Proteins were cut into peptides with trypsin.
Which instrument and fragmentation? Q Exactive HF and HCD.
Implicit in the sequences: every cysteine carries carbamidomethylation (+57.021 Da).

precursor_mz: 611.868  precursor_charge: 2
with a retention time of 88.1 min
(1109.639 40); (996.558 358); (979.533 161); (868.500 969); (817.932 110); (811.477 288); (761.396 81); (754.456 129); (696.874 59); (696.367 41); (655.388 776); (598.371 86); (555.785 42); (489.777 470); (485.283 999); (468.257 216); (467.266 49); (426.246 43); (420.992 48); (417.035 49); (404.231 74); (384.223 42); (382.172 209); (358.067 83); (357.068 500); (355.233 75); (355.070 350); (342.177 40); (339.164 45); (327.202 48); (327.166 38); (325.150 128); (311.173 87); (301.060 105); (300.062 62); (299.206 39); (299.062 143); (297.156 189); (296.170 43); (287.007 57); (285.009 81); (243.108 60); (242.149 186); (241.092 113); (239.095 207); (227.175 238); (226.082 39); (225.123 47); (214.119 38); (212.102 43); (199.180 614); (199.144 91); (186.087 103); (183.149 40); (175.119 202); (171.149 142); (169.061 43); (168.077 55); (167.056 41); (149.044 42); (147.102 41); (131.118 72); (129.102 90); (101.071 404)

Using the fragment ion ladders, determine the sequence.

From precursor m/z 611.868 and charge 2+, the neutral mass comes to 1221.721 Da.

y ions, from the C-terminus, starting at water plus a proton (19.018):
y1 175.119: +156.101 = R
y 485.283: +310.164 = a stretch that the mass alone does not identify
y 598.371: +113.088 = L/I
y 655.388: +57.017 = G
y 754.456: +99.068 = V
y 811.477: +57.021 = G
y 868.500: +57.023 = G
y 996.558: +128.058 = Q
y 1109.639: +113.081 = L/I
From the last y ion up to MH+: 113.09 = L/I

The b series is read from the N-terminus and starts from a proton (1.007):
b2 227.175: +226.168 = perhaps L/I + L/I
b3 355.233: +128.058 = Q

These steps get as far as LLQGGVGL(310.164 Da)R, leaving the gaps open. Mass does not tell L from I, so L stands for either.

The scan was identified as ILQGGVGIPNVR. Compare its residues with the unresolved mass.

The gap of 310.164 is PNV, calculated 310.164.
Peptide mass: 1221.719 Da (calculated).

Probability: 99%
Fragment assignments: 175.119 y1; 485.283 y4; 598.371 y5; 655.388 y6; 754.456 y7; 811.477 y8; 868.500 y9; 996.558 y10; 1109.639 y11; 227.175 b2; 355.233 b3; 468.257 y4-NH3; 979.533 y10-NH3; 199.180 a2; 186.087 internal QG; 212.102 internal PN; 214.119 internal NV; 242.149 internal LQ; 243.108 internal QGG; 311.173 internal PNV; 327.202 internal GVGI; 342.177 internal QGGV; 101.071 imm(Q)